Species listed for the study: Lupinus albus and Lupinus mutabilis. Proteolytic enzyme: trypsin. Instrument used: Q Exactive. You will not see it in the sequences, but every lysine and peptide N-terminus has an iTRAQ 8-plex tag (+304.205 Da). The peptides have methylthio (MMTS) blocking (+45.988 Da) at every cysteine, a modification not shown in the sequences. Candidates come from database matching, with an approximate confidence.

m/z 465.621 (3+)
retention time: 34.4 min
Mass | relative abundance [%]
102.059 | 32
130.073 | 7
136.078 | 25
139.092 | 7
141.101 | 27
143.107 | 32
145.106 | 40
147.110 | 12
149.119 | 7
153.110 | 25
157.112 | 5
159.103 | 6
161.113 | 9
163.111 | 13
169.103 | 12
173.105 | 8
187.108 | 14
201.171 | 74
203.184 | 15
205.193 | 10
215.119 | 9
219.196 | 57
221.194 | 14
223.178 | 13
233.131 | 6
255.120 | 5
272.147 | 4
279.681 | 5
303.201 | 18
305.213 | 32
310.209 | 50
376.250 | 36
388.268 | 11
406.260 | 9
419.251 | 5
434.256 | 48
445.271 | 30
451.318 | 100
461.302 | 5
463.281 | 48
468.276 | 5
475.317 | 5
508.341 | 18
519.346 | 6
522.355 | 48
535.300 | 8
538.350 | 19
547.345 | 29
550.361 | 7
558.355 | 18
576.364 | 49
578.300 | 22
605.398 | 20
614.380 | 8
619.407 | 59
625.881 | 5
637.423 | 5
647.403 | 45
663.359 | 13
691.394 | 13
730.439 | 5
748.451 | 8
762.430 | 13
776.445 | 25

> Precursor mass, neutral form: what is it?
From (m/z − 1.00728) × 3 we get 1393.841 Da.

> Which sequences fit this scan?
1. ASLAEPAK, probability 0.99

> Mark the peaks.
intact tag 305.213
y(3) 2+ 310.209
b(1) 376.250
b(2)-H2O 445.271
y(1) 451.318
b(2) 463.281
y(2) 522.355
b(3)-H2O 558.355
b(3) 576.364
y(3) 619.407
b(4) 647.403
y(4)-H2O 730.439
y(4) 748.451
b(5) 776.445

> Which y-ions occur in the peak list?
y1, y2, y3 and y4.

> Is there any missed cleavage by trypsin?
None present.

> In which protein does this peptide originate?
Putative RNA recognition motif domain-containing protein (Lalb_Chr16g0384291, A0A6A5MJJ5, Lupinus albus), residues 222 to 229 (not unique: other genes encoding it, 2).

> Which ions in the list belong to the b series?
b1, b2, b3, b4 and b5.